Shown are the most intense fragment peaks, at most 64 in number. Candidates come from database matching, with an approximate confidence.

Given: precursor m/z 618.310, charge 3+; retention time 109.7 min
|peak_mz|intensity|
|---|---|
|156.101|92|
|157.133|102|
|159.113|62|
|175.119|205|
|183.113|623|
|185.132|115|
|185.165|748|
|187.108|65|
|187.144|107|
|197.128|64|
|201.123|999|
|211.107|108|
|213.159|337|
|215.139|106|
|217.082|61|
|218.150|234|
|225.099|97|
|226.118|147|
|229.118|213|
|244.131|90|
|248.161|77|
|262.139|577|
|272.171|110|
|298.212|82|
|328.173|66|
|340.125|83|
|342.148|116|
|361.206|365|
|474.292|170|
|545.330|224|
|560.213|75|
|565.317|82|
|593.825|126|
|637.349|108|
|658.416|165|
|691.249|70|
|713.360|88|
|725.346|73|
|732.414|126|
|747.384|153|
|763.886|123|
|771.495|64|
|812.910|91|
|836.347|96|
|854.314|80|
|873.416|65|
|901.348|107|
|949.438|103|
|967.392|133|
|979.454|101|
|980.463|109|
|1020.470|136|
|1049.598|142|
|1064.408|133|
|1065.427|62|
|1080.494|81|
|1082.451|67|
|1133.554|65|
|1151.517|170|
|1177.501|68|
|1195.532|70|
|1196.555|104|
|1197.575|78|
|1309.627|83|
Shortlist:
  EVMGYSHDYLLAIVDK (prob. 0.99)
PTMs: none | Molecular formula: C84H129N19O26S | Share of listed intensity explained: 55% | Protein: Glutamate and aspartate transporter subunit periplasmic-binding component of ABC superfamily (gltI, Q1LQI9) | Location: 62-77 | Protein's organism: Cupriavidus metallidurans | Residues whose order the peaks leave open: E1-V2, G4-Y5, D8-Y9, D15-K16
Annotation: y2 at 262.139, y3 at 361.206, y4 at 474.292, y5 at 545.330, y6 at 658.416, y7 at 771.495, y9 at 1049.598, y10^2 at 593.825, y11^2 at 637.349, y13^2 at 747.384, y14^2 at 812.910, b2 at 229.118, y2-H2O at 244.131, b2-H2O at 211.107, b3-H2O at 342.148, b8-H2O at 901.348, b9-H2O at 1064.408, b10-H2O at 1177.501, a2 at 201.123, int. IV-CO at 185.165, int. IV at 213.159, int. SH at 225.099, int. LLA at 298.212, int. SHD at 340.125

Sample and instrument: Species of origin: Cupriavidus metallidurans CH34. Experimental condition: medium: Tris-buffered mineral salt medium with sodium gluconate. Proteins were cut into peptides with trypsin. Instrument: Orbitrap Exploris 480, HCD.